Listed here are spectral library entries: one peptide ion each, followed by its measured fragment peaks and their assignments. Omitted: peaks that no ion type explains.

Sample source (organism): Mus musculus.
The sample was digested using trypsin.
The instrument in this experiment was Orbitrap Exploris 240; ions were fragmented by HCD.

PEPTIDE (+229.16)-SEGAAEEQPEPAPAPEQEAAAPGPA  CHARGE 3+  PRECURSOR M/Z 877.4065
155.079  20 int PG
169.095  14 y2-H2O
187.105  100 y2
199.105  10 int PE-CO
201.084  5 int AE
227.099  29 int PE
230.166  7 cleaved tag
240.094  6 int EQ-H2O
244.125  40 y3
258.105  9 int EQ
337.182  5 int PAPA
341.177  62 y4
355.156  22 int EQP
395.186  11 int PEPA
412.213  8 y5
446.238  7 b2
484.196  16 int EEQP
503.258  7 b3
546.300  6 a4
555.232  12 int PEQEA
563.273  6 int PEPAPA
574.294  26 b4
617.336  5 a5
626.267  10 int PEQEAA
645.330  32 b5
652.284  10 int PAPEQE
746.375  8 a6
774.370  42 b6
794.356  5 y9-NH3
875.417  8 a7
903.410  44 b7
1003.472  17 a8
1031.467  58 b8
1229.564  6 a10
1257.558  20 b10
1425.644  7 b12
Confidence: 0.99

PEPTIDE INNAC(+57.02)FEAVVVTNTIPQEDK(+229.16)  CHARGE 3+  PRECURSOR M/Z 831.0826
198.084  8 int TN-H2O
198.121  3 int PQ-CO
216.095  8 int TN
226.115  9 int PQ
228.131  9 b2
229.090  4 int NN
230.167  15 cleaved tag
299.130  12 int TNT-H2O
300.125  4 int NNA
317.140  4 int TNT
342.172  6 b3
348.150  3 int FEA
365.695  4 y4-H2O²⁺
376.270  26 y1
413.208  4 b4
414.712  4 y5-NH3²⁺
423.226  11 y5²⁺
437.142  3 int C(+57.02)FE
491.295  15 y2
508.178  6 int AC(+57.02)FE
602.326  3 y3-H2O
620.336  25 y3
731.365  7 y4-NH3
748.391  12 y4
827.432  3 y5-H2O
845.442  100 y5
849.341  3 b7
903.350  5 b8-NH3
920.377  8 b8
958.525  3 y6
1002.418  4 b9-NH3
1019.444  6 b9
Confidence: 0.99

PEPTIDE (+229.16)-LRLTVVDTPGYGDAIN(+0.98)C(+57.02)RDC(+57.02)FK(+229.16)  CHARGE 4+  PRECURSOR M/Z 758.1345
120.079  7 immonium F
136.074  18 immonium Y
155.079  9 int PG
230.166  21 cleaved tag
376.270  14 y1
456.308  5 b6²⁺
490.185  6 int PGYGD
513.821  68 b7²⁺
557.762  100 y6²⁺
564.344  9 b8²⁺
615.274  20 y7²⁺
641.379  13 b10²⁺
683.363  10 y3
696.447  7 b4-NH3
707.331  15 y9²⁺
793.354  12 y11²⁺
795.516  7 b5-NH3
798.391  7 y4
808.932  17 b13²⁺
812.541  5 b5
874.886  6 y12²⁺
903.396  9 y13²⁺
951.923  11 y14²⁺
1002.448  5 y15²⁺
1009.612  5 b7-NH3
1026.633  31 b7
1114.515  6 y6
1127.678  10 b8
Confidence: 0.99

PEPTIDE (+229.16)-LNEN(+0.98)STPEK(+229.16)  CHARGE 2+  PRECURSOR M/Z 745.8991
230.167  100 cleaved tag
315.254  20 a1
343.249  25 b1
376.270  41 y1
457.290  17 b2
505.310  5 y2
558.337  10 a3
586.331  14 b3
602.362  100 y3
701.355  66 b4
703.408  18 y4
736.890  11 prec-H2O²⁺
737.383  12 prec-NH3²⁺
788.385  24 b5
790.438  40 y5
861.437  24 a6
871.423  12 b6-H2O
889.432  40 b6
905.464  15 y6
1016.493  5 y7-H2O
1034.500  9 y7
1115.523  11 b8
1148.544  18 y8
Confidence: 0.99

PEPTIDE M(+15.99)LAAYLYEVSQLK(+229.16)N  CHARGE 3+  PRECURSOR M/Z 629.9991
133.059  13 y1
136.074  100 immonium Y
197.125  11 b2-CH4SO
216.095  18 int SQ
230.166  59 cleaved tag
233.128  26 a2
249.156  7 int YL-CO
261.123  32 b2
268.161  6 b3-CH4SO
277.151  9 int YL
293.109  15 int YE
306.140  10 int AAY
332.159  26 b3
403.195  19 b4
419.222  6 int LAAY
471.342  13 int LK(+229.16)
473.285  20 y2-NH3
490.311  74 y2
502.257  6 b5-CH4SO
538.261  9 a5
566.255  21 b5
586.367  10 y3-NH3
603.393  45 y3
615.340  16 b6-CH4SO
651.343  8 a6
679.336  21 b6
686.429  12 int SQLK(+229.16)
714.422  15 y4-NH3
731.448  12 y4
778.399  6 b7-CH4SO
801.453  14 y5-NH3
818.479  29 y5
Confidence: 0.99